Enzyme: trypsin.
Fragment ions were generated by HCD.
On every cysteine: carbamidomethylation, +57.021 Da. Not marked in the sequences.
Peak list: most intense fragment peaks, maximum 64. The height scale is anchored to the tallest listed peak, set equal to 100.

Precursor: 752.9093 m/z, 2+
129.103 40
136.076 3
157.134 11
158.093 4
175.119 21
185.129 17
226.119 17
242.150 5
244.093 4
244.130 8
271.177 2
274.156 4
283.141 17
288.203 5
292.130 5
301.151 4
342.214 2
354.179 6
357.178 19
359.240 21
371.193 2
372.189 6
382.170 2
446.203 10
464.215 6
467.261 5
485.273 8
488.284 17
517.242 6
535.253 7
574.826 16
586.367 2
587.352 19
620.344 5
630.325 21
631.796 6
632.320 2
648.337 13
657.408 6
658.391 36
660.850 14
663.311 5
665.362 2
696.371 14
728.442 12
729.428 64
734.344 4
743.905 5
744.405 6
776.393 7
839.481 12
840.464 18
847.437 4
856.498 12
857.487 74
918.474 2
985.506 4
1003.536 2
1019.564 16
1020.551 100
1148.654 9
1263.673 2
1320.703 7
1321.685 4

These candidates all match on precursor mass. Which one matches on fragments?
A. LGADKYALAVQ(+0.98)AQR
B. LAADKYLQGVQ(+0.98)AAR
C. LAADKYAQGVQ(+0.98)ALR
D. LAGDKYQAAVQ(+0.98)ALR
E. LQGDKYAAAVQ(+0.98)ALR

Result: D, LAGDKYQAAVQ(+0.98)ALR. Count the b and y ions that match: 11 for A, 7 for B, 11 for C, 23 for D and 13 for E.

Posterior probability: 99%
Annotated peaks: [(1020.551, "y9"), (857.487, "y8"), (729.428, "y7"), (658.391, "y6"), (359.240, "y3"), (175.119, "y1"), (630.325, "b6-H2O"), (587.352, "y5"), (357.178, "b4"), (840.464, "y8-NH3"), (185.129, "b2"), (488.284, "y4"), (574.826, "y10++"), (660.850, "y12++"), (696.371, "y13++"), (648.337, "b6"), (157.134, "a2"), (1148.654, "y10"), (485.273, "b5"), (244.130, "int DK"), (776.393, "b7"), (1320.703, "y12"), (535.253, "int DKYQ"), (464.215, "int GDKY"), (372.189, "int AGDK"), (744.405, "precursor-NH3++"), (288.203, "y2"), (292.130, "int YQ"), (743.905, "precursor-H2O++"), (620.344, "a6"), (242.150, "b3"), (467.261, "b5-H2O"), (301.151, "int GDK"), (244.093, "int AGD"), (158.093, "y1-NH3"), (847.437, "b8"), (136.076, "imm Y"), (271.177, "y2-NH3"), (918.474, "b9"), (371.193, "int AAVQ(+0.98)"), (1263.673, "y11"), (342.214, "y3-NH3")]